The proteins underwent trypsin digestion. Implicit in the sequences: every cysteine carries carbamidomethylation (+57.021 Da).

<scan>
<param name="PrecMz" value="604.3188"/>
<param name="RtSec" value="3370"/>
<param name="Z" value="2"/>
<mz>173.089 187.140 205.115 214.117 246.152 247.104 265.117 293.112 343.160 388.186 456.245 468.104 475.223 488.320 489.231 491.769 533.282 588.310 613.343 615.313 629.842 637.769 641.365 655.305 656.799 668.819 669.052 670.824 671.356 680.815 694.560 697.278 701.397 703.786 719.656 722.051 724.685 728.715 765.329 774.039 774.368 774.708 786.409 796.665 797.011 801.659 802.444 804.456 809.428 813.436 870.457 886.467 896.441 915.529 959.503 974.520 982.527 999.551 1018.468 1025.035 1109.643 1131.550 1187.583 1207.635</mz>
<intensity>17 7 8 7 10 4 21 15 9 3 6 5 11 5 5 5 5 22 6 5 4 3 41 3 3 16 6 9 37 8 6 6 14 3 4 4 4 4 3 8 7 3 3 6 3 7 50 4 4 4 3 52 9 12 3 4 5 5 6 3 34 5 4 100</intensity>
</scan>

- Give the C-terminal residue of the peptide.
  R = arginine.

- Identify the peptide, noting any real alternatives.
  EYITLLNDAR - almost certain

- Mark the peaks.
  246.152 y2 | 265.117 a2 | 293.112 b2 | 343.160 int. LND | 388.186 b3-H2O | 456.245 int. LLND | 475.223 y4 | 489.231 b4-H2O | 588.310 y5 | 701.397 y6 | 802.444 y7 | 915.529 y8 | 1207.635 prec

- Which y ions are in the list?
  y2, y4, y5, y6, y7 and y8.